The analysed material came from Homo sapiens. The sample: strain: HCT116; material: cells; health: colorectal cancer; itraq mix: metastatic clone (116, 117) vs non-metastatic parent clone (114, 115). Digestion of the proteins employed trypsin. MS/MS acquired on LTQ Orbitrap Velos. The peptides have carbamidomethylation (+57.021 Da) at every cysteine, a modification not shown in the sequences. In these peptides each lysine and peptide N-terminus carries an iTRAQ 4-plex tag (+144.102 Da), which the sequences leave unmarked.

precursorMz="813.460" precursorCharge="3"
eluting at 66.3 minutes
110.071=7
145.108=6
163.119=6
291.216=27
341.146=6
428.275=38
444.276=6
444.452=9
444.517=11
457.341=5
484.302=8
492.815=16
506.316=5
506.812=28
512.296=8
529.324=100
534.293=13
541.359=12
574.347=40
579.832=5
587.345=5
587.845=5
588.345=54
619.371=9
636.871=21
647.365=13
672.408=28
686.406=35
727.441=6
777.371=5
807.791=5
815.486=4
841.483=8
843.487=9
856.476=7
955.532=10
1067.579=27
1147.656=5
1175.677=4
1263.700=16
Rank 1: RLDPNKYPVPENWLHK, 99%
Elemental formula: C105[13C]9H176N29[15N]3O27
Theoretical neutral mass: 2437.3596 Da
Backbone bonds with an ion: 10 of 15
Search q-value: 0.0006
Observed mass: 2437.358 Da
Stretches of unproven order: R1-D3, P4-K6, P10-E11
Annotated peaks: imm H = 110.071, y1 = 291.216, int PEN = 341.146, y2 = 428.275, int PNK = 484.302, b6^2 = 506.812, b3-17 = 512.296, b3 = 529.324, y7^2 = 534.293, y3 = 541.359, b7-17^2 = 579.832, b7^2 = 588.345, b8^2 = 636.871, int PNKY = 647.365, b9^2 = 686.406, y4 = 727.441, int PENWLH = 777.371, parent-17^3 = 807.791, y5 = 841.483, int PNKYPV = 843.487, b12^2 = 856.476, y13^2 = 955.532, y7 = 1067.579, b7 = 1175.677, y9 = 1263.700